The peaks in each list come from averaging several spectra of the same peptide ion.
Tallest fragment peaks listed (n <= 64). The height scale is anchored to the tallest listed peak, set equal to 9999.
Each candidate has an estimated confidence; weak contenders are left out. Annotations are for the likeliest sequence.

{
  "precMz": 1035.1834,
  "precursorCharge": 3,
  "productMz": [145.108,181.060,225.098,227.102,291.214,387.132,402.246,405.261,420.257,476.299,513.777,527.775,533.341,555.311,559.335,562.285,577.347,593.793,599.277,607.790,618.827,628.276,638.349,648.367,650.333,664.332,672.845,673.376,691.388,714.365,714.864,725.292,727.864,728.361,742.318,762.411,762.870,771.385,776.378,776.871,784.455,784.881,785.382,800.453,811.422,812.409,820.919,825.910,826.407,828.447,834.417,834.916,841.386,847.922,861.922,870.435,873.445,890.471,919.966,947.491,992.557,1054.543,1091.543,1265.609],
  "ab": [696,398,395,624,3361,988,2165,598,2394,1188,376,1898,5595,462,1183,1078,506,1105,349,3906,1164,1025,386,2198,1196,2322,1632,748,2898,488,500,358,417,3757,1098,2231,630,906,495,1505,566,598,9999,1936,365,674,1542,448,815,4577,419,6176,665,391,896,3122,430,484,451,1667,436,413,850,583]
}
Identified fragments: {"291.214": "y1", "420.257": "y2", "533.341": "y3", "648.367": "y4", "762.411": "y5", "890.471": "y6", "947.491": "y7", "1091.543": "y9", "1265.609": "y11", "405.261": "b2", "476.299": "b3", "577.347": "b4", "691.388": "b5", "828.447": "b6", "1054.543": "b8", "527.775": "b8++", "607.790": "b9++", "664.332": "b10++", "728.361": "b11++", "785.382": "b12++", "834.916": "b13++", "870.435": "b14++", "919.966": "b15++", "402.246": "y2-H2O", "873.445": "y6-NH3", "559.335": "b4-H2O", "673.376": "b5-H2O", "811.422": "b6-NH3", "599.277": "b9-NH3++", "776.378": "b12-H2O++", "776.871": "b12-NH3++", "825.910": "b13-H2O++", "826.407": "b13-NH3++", "861.922": "b14-NH3++", "800.453": "a6", "227.102": "int(PE)", "387.132": "int(PEC(+57.02))", "628.276": "int(PEC(+57.02)LQ)", "742.318": "int(PEC(+57.02)LQN)", "145.108": "intact tag"}
Candidate peptides:
  (+144.10)-LFATNHPEC(+57.02)LQNVAVSSGSGQNDLEK(+144.10) (0.99)
Elemental formula: C126[13C]6H211N37[15N]2O45S; Theoretical neutral mass: 3102.5284 Da; Cleavages seen: 21 of 25; Stretches of unproven order: L1-F2, P7-E8, G18-S19

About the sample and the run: Species of origin: Plasmodium falciparum. Precursor fragmentation: HCD.